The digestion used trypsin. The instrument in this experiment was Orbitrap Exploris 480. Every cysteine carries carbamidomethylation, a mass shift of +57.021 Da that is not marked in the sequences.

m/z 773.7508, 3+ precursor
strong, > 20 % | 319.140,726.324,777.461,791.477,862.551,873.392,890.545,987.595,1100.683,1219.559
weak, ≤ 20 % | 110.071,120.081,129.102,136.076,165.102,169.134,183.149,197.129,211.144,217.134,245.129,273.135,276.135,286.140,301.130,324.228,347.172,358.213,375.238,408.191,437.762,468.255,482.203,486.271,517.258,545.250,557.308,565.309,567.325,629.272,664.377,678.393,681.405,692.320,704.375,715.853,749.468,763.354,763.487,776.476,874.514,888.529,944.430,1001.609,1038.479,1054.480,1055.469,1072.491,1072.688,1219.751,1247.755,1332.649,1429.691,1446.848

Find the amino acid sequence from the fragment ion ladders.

The neutral mass calculated from the precursor m/z 773.7508 and charge 3+ is 2318.231 Da.

In the y series, reading runs from the C-terminus and begins at water plus a proton (19.018):
y2 319.140: +300.122 = tentatively H + Y, or N + W, order unknown
y3 482.203: +163.063 = Y
y4 629.272: +147.069 = F
y5 726.324: +97.052 = P
y6 873.392: +147.068 = F
y7 944.430: +71.038 = A
y8 1072.491: +128.061 = Q
y9 1219.559: +147.068 = F
y10 1332.649: +113.090 = L/I
y11 1429.691: +97.042 = P
From the last y ion to the intact peptide (MH+): 889.55 = an unresolved gap

From a start of one proton (1.007), the b ions read from the N-terminal end:
b2 197.129: +196.122 = tentatively P + V, order unknown
b4 468.255: +271.126 = tentatively D + R, order unknown
b5 567.325: +99.070 = V
b6 664.377: +97.052 = P
b7 777.461: +113.084 = L/I
b8 890.545: +113.084 = L/I
b9 987.595: +97.050 = P
b10 1100.683: +113.088 = L/I
b11 1247.755: +147.072 = F
b13 1446.848: +199.093 = tentatively A + Q, order unknown

Sequence with mass gaps: <gap 196.122><gap 271.126>VPLLPLFQAFPFY<gap 300.122>. I and L are not distinguished.

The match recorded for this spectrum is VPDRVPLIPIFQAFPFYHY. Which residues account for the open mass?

196.122 Da is VP, whose residues add up to 196.121.
271.126 Da is DR, whose residues add up to 271.128.
300.122 Da is HY, whose residues add up to 300.122.
The peptide's calculated mass is 2318.225 Da.

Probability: 0.99
Annotation:
319.140  y2
482.203  y3
629.272  y4
726.324  y5
873.392  y6
944.430  y7
1072.491  y8
1219.559  y9
1332.649  y10
1429.691  y11
197.129  b2
468.255  b4
567.325  b5
664.377  b6
777.461  b7
890.545  b8
987.595  b9
1100.683  b10
1247.755  b11
1446.848  b13
301.130  y2-H2O
1055.469  y8-NH3
169.134  a2
749.468  a7
862.551  a8
1072.688  a10
1219.751  a11
183.149  PL-CO internal
211.144  PL internal
217.134  FP-CO internal
245.129  FP internal
276.135  FQ internal
324.228  PLI internal
347.172  FQA internal
358.213  PIF internal
408.191  PFY internal
486.271  PIFQ internal
545.250  PFYH internal
557.308  PIFQA internal
565.309  PDRVP internal
678.393  PDRVPL internal
704.375  PIFQAF internal
110.071  immonium H
120.081  immonium F
136.076  immonium Y